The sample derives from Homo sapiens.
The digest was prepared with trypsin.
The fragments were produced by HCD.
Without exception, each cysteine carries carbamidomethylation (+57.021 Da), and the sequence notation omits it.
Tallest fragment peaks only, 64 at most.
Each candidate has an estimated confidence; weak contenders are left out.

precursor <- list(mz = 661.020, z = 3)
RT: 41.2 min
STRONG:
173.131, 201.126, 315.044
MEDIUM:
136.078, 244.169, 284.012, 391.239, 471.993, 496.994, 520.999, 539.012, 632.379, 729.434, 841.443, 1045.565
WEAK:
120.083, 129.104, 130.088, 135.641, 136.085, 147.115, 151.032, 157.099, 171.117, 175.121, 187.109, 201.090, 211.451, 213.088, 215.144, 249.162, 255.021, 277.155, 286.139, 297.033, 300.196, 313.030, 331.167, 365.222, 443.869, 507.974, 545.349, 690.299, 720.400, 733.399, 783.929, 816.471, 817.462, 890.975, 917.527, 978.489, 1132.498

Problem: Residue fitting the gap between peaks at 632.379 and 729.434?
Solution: The spacing of 97.055 matches proline (P), whose residue mass is 97.053.

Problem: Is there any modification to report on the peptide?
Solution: No, none.

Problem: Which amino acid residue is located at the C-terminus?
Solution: R, that is, arginine.

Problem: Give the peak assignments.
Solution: immonium Y (136.078), a2 (173.131), y1 (175.121), b2 (201.126), b3 (300.196), internal-QTT (331.167), y7(2+) (365.222), y5 (545.349), y6 (632.379), y7 (729.434), y13(2+) (733.399), y14(2+) (783.929), y8 (816.471), y15(2+) (841.443), y16(2+) (890.975), y9 (917.527)

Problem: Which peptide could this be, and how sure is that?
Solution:
#1 SLVDTYRQTTSPSGSLLR [99%]

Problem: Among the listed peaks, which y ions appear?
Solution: y1, y5, y6, y7, y8, y9, y13, y14, y15 and y16.

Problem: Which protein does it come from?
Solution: Nuclear factor NF-kappa-B p100 subunit (NFKB2, Q00653), residues 802 to 819.

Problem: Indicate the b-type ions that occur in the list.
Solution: b2 and b3.